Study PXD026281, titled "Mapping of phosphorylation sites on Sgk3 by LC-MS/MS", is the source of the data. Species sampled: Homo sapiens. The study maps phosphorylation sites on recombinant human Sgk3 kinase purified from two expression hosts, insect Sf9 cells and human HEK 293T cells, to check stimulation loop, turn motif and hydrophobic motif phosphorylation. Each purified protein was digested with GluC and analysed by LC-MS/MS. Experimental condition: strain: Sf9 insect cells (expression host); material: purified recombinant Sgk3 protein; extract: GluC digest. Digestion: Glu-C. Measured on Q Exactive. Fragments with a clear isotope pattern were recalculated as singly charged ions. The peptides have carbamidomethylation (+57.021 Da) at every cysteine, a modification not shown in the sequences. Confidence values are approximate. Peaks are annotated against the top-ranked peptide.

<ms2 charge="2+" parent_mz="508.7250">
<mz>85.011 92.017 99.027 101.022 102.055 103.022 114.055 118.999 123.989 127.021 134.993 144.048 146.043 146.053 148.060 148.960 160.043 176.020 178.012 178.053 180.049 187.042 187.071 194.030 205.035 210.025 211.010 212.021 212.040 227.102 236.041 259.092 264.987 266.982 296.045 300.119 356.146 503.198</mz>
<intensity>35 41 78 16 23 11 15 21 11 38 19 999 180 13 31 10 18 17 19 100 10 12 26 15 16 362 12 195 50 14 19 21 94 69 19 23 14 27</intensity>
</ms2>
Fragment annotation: 148.060 y1, 503.198 y4, 114.055 b1, 300.119 b3, 259.092 y2-18, 102.055 E immonium
Possible identities:
- (ac)-AGELTPEEE, weak, 45%